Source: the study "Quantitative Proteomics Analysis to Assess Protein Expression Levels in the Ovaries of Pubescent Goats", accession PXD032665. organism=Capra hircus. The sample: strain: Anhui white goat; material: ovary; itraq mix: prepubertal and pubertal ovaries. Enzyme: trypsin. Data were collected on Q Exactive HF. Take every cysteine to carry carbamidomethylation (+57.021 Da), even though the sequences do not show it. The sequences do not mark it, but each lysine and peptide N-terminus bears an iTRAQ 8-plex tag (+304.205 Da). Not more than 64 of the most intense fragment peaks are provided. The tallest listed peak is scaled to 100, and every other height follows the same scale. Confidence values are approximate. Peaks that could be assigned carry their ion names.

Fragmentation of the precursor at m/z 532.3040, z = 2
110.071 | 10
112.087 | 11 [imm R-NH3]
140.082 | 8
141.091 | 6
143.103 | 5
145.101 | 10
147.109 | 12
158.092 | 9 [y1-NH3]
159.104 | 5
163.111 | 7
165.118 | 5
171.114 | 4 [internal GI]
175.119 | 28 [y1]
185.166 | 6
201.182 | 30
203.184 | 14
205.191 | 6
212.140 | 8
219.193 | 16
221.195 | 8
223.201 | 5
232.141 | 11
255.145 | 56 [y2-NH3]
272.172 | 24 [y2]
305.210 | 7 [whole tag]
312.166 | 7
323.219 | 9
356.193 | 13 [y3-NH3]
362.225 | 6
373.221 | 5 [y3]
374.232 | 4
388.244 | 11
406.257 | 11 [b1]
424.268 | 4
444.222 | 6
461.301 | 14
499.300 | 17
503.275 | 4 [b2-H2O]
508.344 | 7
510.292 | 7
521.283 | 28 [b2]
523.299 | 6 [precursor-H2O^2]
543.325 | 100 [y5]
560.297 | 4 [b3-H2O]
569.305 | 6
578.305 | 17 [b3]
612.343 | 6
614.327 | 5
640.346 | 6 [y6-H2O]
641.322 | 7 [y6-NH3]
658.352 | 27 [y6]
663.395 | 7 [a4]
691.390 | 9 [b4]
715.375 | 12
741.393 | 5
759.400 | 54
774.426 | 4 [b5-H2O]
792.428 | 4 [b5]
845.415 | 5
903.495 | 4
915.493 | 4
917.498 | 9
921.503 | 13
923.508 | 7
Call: TN(deam)GITPR 0.99
Modified residues: deamidation on N2
Calculated mass: 1062.5976 Da
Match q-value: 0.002
Order not fixed by the main ion series: none